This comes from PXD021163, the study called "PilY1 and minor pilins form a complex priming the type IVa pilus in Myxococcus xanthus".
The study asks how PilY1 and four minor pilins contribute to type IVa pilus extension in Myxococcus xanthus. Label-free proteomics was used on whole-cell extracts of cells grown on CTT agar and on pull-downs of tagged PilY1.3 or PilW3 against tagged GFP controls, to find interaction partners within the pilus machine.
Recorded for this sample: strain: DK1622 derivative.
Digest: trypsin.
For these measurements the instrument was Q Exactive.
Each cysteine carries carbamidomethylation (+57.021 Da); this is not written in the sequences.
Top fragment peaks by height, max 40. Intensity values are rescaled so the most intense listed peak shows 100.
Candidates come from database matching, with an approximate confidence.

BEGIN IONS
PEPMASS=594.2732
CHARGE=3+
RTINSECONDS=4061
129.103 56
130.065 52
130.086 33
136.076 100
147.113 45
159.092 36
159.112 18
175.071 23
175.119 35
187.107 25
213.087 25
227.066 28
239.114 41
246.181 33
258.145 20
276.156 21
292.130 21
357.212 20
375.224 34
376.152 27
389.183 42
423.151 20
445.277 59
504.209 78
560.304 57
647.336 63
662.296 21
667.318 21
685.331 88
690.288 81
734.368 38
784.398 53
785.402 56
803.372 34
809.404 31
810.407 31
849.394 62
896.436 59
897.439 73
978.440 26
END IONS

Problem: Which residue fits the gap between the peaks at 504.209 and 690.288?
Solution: Taking the difference yields 186.079, in agreement with tryptophan (W), residue mass 186.079.

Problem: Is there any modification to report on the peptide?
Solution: No.

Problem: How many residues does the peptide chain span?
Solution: 15 residues long.

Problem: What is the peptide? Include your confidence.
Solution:
  DPYQWLEDSSDAQVK | 99%

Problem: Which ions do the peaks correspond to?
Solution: 136.08 Imm-Y, 690.29 b5, 504.21 b4, 647.34 y6, 849.39 y8, 445.28 y4, 560.30 y5, 129.10 y1-H2O, 147.11 y1, 389.18 internal-PYQ, 734.37 y7, 159.09 Imm-W, 803.37 b6, 246.18 y2, 130.09 y1-NH3, 376.15 b3, 978.44 y9, 213.09 b2, 175.07 internal-SS, 662.30 a5, 292.13 internal-YQ, 357.21 y3-NH3
Another precursor seems to contribute: HTIFGEVVSGYDVVEK/3 at m/z 593.64, with 239.11 b2, 276.16 y2, 375.22 y3, 685.33 b6, 784.40 b7, 809.40 y7, 896.44 y8